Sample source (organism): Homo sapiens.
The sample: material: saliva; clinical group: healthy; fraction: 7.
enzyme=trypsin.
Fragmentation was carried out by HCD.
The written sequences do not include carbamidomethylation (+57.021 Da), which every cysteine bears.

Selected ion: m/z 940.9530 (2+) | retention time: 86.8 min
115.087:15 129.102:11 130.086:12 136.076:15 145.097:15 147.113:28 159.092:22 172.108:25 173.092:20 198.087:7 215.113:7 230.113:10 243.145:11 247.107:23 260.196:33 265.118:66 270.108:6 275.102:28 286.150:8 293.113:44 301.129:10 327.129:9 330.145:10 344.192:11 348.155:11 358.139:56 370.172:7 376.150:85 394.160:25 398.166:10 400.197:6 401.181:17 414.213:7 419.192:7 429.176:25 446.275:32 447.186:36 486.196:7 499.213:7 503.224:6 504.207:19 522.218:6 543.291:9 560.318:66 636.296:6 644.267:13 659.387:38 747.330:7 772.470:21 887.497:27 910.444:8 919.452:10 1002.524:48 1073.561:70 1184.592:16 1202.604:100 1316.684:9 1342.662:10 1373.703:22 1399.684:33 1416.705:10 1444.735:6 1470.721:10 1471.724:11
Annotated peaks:
- y1, 147.113
- y2, 260.196
- y3, 446.275
- y4, 560.318
- y5, 659.387
- y6, 772.470
- y7, 887.497
- y8, 1002.524
- y9, 1073.561
- y10, 1202.604
- y12, 1416.705
- b2, 293.113
- b3, 394.160
- b5, 522.218
- y1-H2O, 129.102
- y1-NH3, 130.086
- y4-NH3, 543.291
- y10-H2O, 1184.592
- y11-NH3, 1342.662
- y12-NH3, 1399.684
- y13-NH3, 1470.721
- b2-H2O, 275.102
- b3-H2O, 376.150
- b4-H2O, 447.186
- b5-H2O, 504.207
- a2, 265.118
- int(TA-CO), 145.097
- int(TA), 173.092
- int(GR(cit)), 215.113
- int(TAG), 230.113
- int(AGR(cit)), 286.150
- int(NW), 301.129
- int(VNW), 400.197
- int(NWL), 414.213
- imm. Y, 136.076
- imm. W, 159.092
- y13-NH3 iso1, 1471.724
Top hit: EYTAGR(cit)EADDIVNWLK (very high, 99%)
Mods: citrullination on R6 | Chemical formula: C83H125N21O29 | Calculated monoisotopic mass: 1879.8952 Da | Mass error: -2.0 ppm | Explained intensity: 74% | Protein's organism: Homo sapiens